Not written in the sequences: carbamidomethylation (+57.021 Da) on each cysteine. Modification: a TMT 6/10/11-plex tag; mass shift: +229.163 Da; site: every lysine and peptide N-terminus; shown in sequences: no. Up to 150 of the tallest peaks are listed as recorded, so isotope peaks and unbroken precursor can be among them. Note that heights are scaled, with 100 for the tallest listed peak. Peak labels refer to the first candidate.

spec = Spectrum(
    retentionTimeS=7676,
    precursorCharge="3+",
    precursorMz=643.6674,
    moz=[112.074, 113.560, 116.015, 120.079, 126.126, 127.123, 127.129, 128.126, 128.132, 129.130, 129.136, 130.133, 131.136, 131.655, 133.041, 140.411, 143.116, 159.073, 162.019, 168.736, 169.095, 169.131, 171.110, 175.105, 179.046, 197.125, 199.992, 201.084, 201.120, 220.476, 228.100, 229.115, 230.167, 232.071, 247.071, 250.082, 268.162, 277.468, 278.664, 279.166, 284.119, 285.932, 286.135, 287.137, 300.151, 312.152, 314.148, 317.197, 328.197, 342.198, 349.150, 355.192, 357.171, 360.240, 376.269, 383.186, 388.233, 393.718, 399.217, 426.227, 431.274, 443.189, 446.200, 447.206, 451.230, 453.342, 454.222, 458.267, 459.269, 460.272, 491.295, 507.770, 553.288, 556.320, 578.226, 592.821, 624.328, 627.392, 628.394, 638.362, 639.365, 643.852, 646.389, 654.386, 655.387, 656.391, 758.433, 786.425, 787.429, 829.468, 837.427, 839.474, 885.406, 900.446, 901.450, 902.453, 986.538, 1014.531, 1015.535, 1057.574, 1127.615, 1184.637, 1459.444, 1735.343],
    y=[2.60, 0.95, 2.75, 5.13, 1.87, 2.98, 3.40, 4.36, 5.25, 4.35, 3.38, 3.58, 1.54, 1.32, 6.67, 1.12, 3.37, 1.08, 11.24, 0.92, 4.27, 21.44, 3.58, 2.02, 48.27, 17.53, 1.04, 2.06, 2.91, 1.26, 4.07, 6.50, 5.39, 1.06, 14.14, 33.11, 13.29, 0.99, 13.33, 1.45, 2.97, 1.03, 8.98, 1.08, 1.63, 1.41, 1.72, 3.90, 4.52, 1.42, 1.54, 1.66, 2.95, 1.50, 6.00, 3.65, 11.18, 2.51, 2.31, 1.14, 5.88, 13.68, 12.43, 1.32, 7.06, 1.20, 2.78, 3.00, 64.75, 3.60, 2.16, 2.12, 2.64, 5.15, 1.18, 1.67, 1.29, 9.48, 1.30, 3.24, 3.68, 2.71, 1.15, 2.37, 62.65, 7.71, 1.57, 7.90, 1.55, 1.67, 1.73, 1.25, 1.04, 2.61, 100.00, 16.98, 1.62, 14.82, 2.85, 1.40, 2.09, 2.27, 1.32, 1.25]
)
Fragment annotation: y1 (179.046); y2 (250.082); y3 (349.150); y4 (446.200); b1 (317.197); b2 (388.233); b3 (459.269); b4 (556.320); b5 (655.387); b6 (786.425); b7 (901.450); b8 (1014.531); b9 (1127.615); b10 (1184.637); y2-H2O (232.071); a2 (360.240); a3 (431.274); a5 (627.392); a6 (758.433); a8 (986.538); internal LG-CO (143.116); internal AP (169.095); internal PV-CO (169.131); internal LG (171.110); internal PV (197.125); internal DL-CO (201.120); internal DL (229.115); internal MD (247.071); internal APV (268.162); internal DAP (284.119); internal GLD (286.135); internal LDA (300.151); internal DLL (342.198); internal GLDA (357.171); internal DAPV (383.186); internal DLLG (399.217); internal PVMD (443.189); immonium C(cam) (133.041); whole tag (230.167); reporter ion (126.126); reporter ion (127.123); reporter ion (127.129); reporter ion (128.126); reporter ion (128.132); reporter ion (129.130); reporter ion (129.136); reporter ion (130.133); reporter ion (131.136); internal GLD isotope (287.137); y4 isotope (447.206); b3 isotope (460.272); a5 isotope (628.394); b5 isotope (656.391); b6 isotope (787.429); b7 isotope (902.453); b8 isotope (1015.535)
Best hit: SAAPVMDLLGLDAPVAC (confidence 90%)
Monoisotopic mass: 1927.9950 Da | Cleavages seen: 14 of 16 | Measured neutral mass: 1927.980 Da | Order taken from the database: L11-A13

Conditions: Organism(s): Mus musculus. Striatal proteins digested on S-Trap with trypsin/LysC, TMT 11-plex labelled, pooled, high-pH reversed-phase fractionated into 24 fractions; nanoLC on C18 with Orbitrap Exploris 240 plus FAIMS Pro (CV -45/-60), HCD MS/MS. Conditions of this sample: run type: fraction series; material: striatum; mixed conditions: vehicle + L-dopa and sitagliptin + L-dopa; fraction: fraction 05. Protease used: trypsin. The instrument was Orbitrap Exploris 240, and the fragmentation method was HCD.